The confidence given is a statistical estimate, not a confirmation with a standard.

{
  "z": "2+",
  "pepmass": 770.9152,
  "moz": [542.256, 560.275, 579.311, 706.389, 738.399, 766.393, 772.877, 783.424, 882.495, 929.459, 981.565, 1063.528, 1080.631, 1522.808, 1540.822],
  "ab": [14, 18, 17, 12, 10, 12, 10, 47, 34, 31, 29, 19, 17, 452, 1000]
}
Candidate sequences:
- EPSFVVVHFAGPVR (confidence 90%)
Formula: C73H109N19O18
Bond coverage: 5 of 13
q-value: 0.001
Protein: Unconventional myosin-XIX (Myo19, Q5SV80)
Protein positions: 524-537
Taxon: Mus musculus
Neutral mass: 1539.816 Da
Marked peaks: y7 783.424 | y8 882.495 | y9 981.565 | y10 1080.631 | y13^2 706.389 | b5 560.275 | y7-NH3 766.393 | b5-H2O 542.256 | precursor 1540.822

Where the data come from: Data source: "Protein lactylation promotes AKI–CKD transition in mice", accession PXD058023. Origin (species): Mus musculus. Recorded for this sample: material: kidney. Protein cleavage by trypsin. Measured on timsTOF Pro. Processing: isotope clusters collapsed and converted to charge 1; other peaks left as measured.